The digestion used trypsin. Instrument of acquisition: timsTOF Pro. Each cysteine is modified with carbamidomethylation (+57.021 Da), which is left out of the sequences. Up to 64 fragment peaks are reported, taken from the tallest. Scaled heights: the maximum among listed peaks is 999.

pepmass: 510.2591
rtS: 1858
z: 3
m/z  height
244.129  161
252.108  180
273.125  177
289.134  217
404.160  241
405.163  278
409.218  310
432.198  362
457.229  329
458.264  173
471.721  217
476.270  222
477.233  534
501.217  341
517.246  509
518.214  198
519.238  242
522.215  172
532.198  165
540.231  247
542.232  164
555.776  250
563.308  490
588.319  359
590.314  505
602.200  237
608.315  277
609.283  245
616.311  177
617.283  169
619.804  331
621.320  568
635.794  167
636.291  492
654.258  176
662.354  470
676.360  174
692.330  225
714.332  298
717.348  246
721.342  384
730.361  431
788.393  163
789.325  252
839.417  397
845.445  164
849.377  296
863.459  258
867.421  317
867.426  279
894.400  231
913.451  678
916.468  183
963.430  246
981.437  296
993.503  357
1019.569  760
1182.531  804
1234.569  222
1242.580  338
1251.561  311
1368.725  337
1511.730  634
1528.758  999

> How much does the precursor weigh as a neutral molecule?
Subtract 1.00728 from the m/z and multiply the result by 3: 1527.755 Da.

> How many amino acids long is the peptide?
Number of residues: 12.

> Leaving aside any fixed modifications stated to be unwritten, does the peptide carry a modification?
No modifications to list.

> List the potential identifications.
CKDLVNHWESLK
Confidence: high

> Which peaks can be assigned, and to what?
289.134 is b2, 404.160 is b3, 457.229 is y7++, 458.264 is y4-H2O, 476.270 is y4, 517.246 is b4, 563.308 is y9++, 588.319 is a5, 616.311 is b5, 662.354 is y5, 676.360 is y11-NH3++, 730.361 is b6, 839.417 is a7, 867.421 is b7, 913.451 is y7, 1182.531 is b9, 1251.561 is b10-H2O, 1368.725 is y11, 1528.758 is precursor

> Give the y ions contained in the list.
y4, y5, y7, y9 and y11.